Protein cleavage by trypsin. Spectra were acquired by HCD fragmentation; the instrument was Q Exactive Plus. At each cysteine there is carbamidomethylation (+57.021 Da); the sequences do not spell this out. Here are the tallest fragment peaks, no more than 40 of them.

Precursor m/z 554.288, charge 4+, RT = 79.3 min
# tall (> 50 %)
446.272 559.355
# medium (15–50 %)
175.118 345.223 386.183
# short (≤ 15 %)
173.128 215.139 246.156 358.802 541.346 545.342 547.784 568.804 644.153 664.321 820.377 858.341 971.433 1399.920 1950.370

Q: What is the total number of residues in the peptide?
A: Number of residues: 19.

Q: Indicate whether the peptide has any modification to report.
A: The answer is no.

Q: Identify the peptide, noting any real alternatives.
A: TFHPDMEIKVEDNVLTVAR (confidence 0.99)

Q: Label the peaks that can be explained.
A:
- 446.272: y4
- 559.355: y5
- 386.183: b3
- 175.118: y1
- 345.223: y3
- 246.156: y2
- 858.341: b7
- 971.433: b8
- 664.321: b11²⁺
- 541.346: y5-H2O
- 215.139: internal LT

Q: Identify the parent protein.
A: Large ribosomal subunit protein uL6 (rplF, P46898, Bacillus subtilis), residues 37 to 55.